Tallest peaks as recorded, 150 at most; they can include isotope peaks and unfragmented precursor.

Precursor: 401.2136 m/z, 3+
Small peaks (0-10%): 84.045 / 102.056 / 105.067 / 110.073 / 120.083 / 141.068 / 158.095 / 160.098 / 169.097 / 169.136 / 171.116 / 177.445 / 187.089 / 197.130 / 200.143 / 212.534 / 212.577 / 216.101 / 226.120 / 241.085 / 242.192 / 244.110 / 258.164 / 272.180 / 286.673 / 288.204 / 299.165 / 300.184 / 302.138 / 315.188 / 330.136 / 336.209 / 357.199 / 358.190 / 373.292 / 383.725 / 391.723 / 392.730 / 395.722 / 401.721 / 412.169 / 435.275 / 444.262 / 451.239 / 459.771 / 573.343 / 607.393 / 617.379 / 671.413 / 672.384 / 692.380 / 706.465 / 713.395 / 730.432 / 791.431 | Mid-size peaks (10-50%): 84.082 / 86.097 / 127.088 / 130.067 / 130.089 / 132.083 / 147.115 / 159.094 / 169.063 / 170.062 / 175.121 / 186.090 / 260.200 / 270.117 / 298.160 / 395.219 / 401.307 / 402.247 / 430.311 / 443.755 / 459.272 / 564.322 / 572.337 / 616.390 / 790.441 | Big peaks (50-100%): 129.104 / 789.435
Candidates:
- EWSQVHFLR, probability 85%
Chemical formula: C56H80N16O14 | Calculated mass: 1200.6040 Da | Precursor mass error: +12.4 ppm | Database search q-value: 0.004 | Protein match: Lysosome membrane protein 2 (SCARB2, Q14108) | Residues: 145-153 | Species: Homo sapiens | Observed mass: 1200.619 Da | Termini: one end was not made by the enzyme
Fragment matches: Imm-E-H2O at 84.05, Imm-L/I at 86.10, a1 at 102.06, Imm-H at 110.07, Imm-F at 120.08, y1-NH3 at 158.10, Imm-W at 159.09, Imm-W iso1 at 160.10, y1 at 175.12, y4^2 at 286.67, y2 at 288.20, y5^2 at 336.21, y6-NH3^2 at 391.72, y3 at 435.28, y7^2 at 443.76, y4 at 572.34, y4 iso1 at 573.34, y5 at 671.41

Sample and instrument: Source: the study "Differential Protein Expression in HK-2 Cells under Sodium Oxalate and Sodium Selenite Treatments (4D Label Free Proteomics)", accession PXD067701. This sample is of Homo sapiens origin. Experimental condition: strain: HK-2; material: cells. Digested with trypsin. Precursors were fragmented using HCD; instrument: Q Exactive.